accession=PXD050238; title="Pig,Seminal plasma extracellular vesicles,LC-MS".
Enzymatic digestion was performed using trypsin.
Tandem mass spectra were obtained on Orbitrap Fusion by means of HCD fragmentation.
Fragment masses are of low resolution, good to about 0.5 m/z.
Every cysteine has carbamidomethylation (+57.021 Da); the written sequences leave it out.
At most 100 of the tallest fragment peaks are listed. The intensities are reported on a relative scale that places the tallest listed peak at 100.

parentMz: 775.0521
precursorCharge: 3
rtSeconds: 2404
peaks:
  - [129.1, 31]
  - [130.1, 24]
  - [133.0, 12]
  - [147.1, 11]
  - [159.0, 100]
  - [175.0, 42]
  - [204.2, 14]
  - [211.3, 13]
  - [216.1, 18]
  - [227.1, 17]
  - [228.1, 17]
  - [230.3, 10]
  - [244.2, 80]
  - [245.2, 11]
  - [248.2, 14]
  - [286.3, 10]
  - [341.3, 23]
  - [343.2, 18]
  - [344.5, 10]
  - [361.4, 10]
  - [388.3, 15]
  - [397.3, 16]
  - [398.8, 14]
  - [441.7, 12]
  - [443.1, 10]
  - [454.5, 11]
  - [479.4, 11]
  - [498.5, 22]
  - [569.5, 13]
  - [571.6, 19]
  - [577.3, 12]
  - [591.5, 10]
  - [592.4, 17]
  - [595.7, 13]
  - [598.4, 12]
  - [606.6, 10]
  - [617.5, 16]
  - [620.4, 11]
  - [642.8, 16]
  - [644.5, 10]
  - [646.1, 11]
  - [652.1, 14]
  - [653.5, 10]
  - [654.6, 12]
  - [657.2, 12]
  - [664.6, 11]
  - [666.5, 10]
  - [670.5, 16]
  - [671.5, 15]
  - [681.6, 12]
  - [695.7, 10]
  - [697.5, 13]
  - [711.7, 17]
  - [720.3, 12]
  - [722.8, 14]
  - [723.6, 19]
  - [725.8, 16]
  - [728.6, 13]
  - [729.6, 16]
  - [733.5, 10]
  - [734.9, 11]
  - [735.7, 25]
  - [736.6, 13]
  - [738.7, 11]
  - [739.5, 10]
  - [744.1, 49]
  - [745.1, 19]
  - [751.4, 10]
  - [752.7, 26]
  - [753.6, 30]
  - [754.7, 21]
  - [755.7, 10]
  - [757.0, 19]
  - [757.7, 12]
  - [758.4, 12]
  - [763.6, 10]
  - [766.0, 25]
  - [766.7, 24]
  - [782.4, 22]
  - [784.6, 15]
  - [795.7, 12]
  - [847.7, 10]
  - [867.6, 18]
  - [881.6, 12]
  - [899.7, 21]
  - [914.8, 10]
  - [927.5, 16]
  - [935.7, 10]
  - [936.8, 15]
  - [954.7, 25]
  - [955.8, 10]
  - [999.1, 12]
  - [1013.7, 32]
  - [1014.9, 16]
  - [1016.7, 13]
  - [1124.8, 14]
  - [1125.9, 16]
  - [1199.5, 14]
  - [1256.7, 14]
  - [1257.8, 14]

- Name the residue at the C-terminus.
  K, lysine.

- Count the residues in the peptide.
  21 residues.

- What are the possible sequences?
  DQVKPIADSLGWNDNGDHLTK
Confidence: almost certain

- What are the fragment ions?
  m/z 159.0: imm W
m/z 244.2: b2+
m/z 1013.7: y9+
m/z 129.1: y1-H2O+
m/z 752.7: b7+
m/z 954.7: b9+
m/z 498.5: y4+
m/z 899.7: y8+
m/z 343.2: b3+
m/z 867.6: b8+
m/z 1014.9: y9+ iso1
m/z 670.5: y6+
m/z 784.6: y7+
m/z 248.2: y2+
m/z 1124.8: b11+
m/z 1256.7: y11+
m/z 1257.8: y11+ iso1
m/z 681.6: b6+
m/z 881.6: y8-H2O+
m/z 147.1: y1+
m/z 454.5: b4-NH3+
m/z 955.8: b9+ iso1
m/z 361.4: y3+

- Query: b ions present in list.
  b2, b3, b6, b7, b8, b9 and b11.

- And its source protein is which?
  Glutamyl aminopeptidase (ENPEP, Q95334), residues 712 to 732; number of other genes with the same peptide: 2.

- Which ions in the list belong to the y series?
  y1, y2, y3, y4, y6, y7, y8, y9 and y11.

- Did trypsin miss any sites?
  There are none.